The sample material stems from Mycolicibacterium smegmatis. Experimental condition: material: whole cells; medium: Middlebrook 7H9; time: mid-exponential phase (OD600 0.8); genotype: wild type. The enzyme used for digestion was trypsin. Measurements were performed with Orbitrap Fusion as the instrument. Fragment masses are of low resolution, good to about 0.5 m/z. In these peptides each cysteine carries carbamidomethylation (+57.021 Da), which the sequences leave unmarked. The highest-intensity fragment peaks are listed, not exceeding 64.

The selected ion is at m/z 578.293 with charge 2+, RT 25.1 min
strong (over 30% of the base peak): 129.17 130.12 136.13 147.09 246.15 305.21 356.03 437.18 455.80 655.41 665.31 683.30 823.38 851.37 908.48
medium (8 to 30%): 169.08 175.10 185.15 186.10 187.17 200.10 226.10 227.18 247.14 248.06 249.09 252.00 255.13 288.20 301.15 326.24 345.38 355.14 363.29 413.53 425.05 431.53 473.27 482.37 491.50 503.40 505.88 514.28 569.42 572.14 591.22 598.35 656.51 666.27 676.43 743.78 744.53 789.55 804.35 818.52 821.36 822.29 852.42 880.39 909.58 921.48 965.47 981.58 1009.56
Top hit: SREYFPAGTK (prob. 0.90)
Elemental formula: C52H78N14O16
Monoisotopic mass: 1154.5720 Da
Matched intensity: 34%
Bond coverage: 4 of 9
Source protein: Lipoprotein lprQ (MSMEI_0907, I7FXB2)
Protein positions: 221-230
Measured neutral mass: 1154.571 Da
Assignments: 129.17 = y1-H2O | 136.13 = immonium Y | 147.09 = y1 | 226.10 = b2-H2O | 227.18 = b2-NH3 | 305.21 = y3 | 355.14 = b3-H2O | 473.27 = y5 | 569.42 = precursor-H2O++ | 665.31 = b5-H2O | 683.30 = b5 | 851.37 = b7 | 852.42 = b7 M+1 | 880.39 = a8 | 908.48 = b8 | 909.58 = b8 M+1 | 1009.56 = b9